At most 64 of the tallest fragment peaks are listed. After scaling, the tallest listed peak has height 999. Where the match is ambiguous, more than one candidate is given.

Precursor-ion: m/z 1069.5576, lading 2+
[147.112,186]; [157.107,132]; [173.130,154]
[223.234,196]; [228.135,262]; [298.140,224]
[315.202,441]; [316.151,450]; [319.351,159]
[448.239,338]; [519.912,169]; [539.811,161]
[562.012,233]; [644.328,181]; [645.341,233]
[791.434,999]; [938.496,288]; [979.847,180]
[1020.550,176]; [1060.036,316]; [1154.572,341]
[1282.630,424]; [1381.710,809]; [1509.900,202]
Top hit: LDSISQIVQSEFPFVTAEK
Conf.: secure
Theoretical neutral mass: 2137.0943 Da | Error: +3.0 ppm | Share of listed intensity explained: 62% | Bonds covered: 9 of 18 | Source protein: Putative HAD-superfamily hydrolase, subfamily IIB (NVIE_012220, A0A060HJM1) | Position in protein: 112-130 | Protein's organism: Nitrososphaera viennensis | Residues whose order the peaks leave open: L1-S3, I4-Q6, S10-E11, P13-V15, T16-E18
Identified fragments:
mz,ion
147.112,y1
228.135,int VQ
298.140,b3-H2O
316.151,b3
448.239,y4
644.328,b6
791.434,y7
938.496,y8
1154.572,y10
1282.630,y11
1381.710,y12

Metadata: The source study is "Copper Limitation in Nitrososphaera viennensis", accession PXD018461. Species sampled: Nitrososphaera viennensis EN76. The study examines how the soil ammonia-oxidizing archaeon Nitrososphaera viennensis responds to copper limitation induced by the chelator TETA. Transcriptomics compared copper-limited and copper-replete cultures. Proteomics covered only two copper-limited cultures harvested on day 13, with no control proteomes. Experimental condition: strain: EN76; material: cells; treatment: copper limitation (TETA chelator); time: 13 days; extract: TRIzol protein extract. Proteins were proteolysed with trypsin. Run on Q Exactive Plus. Fragment m/z values are singly charged equivalents where a charge could be assigned, and as recorded otherwise.